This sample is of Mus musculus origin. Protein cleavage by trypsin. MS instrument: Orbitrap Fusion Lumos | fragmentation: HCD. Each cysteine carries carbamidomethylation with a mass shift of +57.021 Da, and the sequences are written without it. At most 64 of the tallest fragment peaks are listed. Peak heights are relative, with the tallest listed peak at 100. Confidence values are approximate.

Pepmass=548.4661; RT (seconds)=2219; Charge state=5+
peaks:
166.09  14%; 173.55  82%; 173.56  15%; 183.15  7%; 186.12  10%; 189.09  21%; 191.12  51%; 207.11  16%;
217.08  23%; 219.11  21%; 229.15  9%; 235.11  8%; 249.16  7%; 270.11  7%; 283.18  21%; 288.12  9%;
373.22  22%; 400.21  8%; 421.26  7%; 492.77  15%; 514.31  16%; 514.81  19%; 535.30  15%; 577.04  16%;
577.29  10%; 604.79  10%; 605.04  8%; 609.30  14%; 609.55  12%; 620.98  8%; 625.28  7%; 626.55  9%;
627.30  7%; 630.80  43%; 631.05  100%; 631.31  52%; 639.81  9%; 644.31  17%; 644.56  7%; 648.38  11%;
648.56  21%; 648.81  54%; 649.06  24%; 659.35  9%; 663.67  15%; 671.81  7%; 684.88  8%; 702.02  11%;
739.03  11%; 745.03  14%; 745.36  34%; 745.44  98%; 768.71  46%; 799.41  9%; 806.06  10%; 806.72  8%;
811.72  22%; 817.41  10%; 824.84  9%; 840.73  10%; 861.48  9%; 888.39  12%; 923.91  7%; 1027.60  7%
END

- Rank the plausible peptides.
  1. FASEAEDKVREECCPGKPLNVFR 0.99

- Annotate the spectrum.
  191.12 [a2], 219.11 [b2], 270.11 [int ASE-H2O], 283.18 [int PGK], 288.12 [int ASE], 373.22 [y6++], 421.26 [y3], 514.31 [y9++], 514.81 [y9++ M+1], 535.30 [y4], 620.98 [y15+++], 648.38 [y5], 663.67 [y16+++], 702.02 [y17+++], 745.03 [y18+++], 745.36 [y18+++ M+1], 745.44 [y6], 768.71 [y19+++], 811.72 [y20+++], 840.73 [y21+++], 1027.60 [y9]

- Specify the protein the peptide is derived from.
  Leucine--tRNA ligase, cytoplasmic (Lars1, Q8BMJ2), residues 1042 to 1064.

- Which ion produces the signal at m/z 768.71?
  The peak at m/z 768.71 is assigned to y19+++, which represents the last 19 residues (AEDKVREECCPGKPLNVFR), charge 3+.

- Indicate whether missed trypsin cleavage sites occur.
  The sequence shows 2: after K8 and R10.